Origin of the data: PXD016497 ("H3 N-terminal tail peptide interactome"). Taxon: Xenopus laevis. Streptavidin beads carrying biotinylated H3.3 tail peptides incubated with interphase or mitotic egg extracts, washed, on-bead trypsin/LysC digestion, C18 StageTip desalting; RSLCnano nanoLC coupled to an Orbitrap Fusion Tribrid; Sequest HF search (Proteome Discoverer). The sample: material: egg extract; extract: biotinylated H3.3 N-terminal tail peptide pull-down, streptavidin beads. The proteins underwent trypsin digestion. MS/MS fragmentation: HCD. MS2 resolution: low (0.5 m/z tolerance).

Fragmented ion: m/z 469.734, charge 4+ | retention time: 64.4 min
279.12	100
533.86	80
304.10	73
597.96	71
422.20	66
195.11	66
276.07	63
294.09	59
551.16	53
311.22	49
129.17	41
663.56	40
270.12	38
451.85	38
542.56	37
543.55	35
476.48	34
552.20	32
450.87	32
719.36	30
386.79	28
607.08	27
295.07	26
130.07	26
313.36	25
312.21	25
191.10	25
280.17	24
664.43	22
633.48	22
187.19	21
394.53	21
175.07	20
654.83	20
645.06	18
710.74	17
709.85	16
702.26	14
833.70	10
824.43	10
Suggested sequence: LPERDQYRGPGGVM(+15.99)ER
Probability correct: 0.99
Modifications: oxidation on M14
Intensity explained: 20%
Protein: YLP motif-containing protein 1 (ylpm1.L, A0A1L8F978)
Neutral mass: 1874.907 Da
Residues whose order the peaks leave open: L1-P2, E3-D5, Q6-Y7, R8-G11
Fragment annotation:
279.12	100 (n/a)
533.86	80 (n/a)
304.10	73 (y2+)
597.96	71 (n/a)
422.20	66 (n/a)
195.11	66 (n/a)
276.07	63 (n/a)
294.09	59 (n/a)
551.16	53 (n/a)
311.22	49 (n/a)
129.17	41 (n/a)
663.56	40 (b12++)
270.12	38 (n/a)
451.85	38 (b7++)
542.56	37 (n/a)
543.55	35 (n/a)
476.48	34 (n/a)
552.20	32 (n/a)
450.87	32 (y3+)
719.36	30 (n/a)
386.79	28 (n/a)
607.08	27 (y5+)
295.07	26 (n/a)
130.07	26 (n/a)
313.36	25 (n/a)
312.21	25 (n/a)
191.10	25 (n/a)
280.17	24 (n/a)
664.43	22 (n/a)
633.48	22 (y11++)
187.19	21 (n/a)
394.53	21 (n/a)
175.07	20 (y1+)
654.83	20 (b12-H2O++)
645.06	18 (n/a)
710.74	17 (n/a)
709.85	16 (n/a)
702.26	14 (n/a)
833.70	10 (y14++)
824.43	10 (y14-H2O++)